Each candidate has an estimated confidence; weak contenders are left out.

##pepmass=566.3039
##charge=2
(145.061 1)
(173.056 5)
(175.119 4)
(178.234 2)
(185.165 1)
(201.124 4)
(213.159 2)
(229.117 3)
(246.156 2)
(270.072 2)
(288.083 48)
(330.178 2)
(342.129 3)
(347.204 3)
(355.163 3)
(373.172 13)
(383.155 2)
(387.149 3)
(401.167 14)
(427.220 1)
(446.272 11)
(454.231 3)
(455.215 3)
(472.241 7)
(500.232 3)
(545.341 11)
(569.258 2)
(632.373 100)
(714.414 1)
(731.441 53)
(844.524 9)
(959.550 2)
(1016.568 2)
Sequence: DGDLVSVVTAR [secure]
Mods: none | Molecular formula: C47H82N14O18 | Calculated mass: 1130.5932 Da | Precursor error: +0.1 ppm | Share of listed intensity explained: 95% | Order not fixed by the main ion series: none
Peak assignments:
m/z 145.061: a2
m/z 173.056: b2
m/z 175.119: y1
m/z 185.165: LV-CO internal
m/z 201.124: VT internal
m/z 213.159: LV internal
m/z 229.117: DL internal
m/z 246.156: y2
m/z 270.072: b3-H2O
m/z 288.083: b3
m/z 330.178: y3-NH3
m/z 347.204: y3
m/z 373.172: a4
m/z 383.155: b4-H2O
m/z 401.167: b4
m/z 446.272: y4
m/z 472.241: a5
m/z 500.232: b5
m/z 545.341: y5
m/z 569.258: b6-H2O
m/z 632.373: y6
m/z 714.414: y7-NH3
m/z 731.441: y7
m/z 844.524: y8
m/z 959.550: y9
m/z 1016.568: y10

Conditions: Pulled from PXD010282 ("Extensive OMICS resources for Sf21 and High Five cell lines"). Organisms in this study: Spodoptera frugiperda and Trichoplusia ni. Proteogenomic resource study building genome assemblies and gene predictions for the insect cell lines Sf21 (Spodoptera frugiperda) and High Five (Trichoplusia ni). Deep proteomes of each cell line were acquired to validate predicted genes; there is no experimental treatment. Recorded for this sample: strain: High Five; material: cells; extract: tryptic peptides, high pH reversed-phase prefractionated; method: MaxQuant Andromeda peak list, HCD FTMS. Protease for the digest: trypsin. Processing: isotope clusters collapsed and converted to charge 1; other peaks left as measured.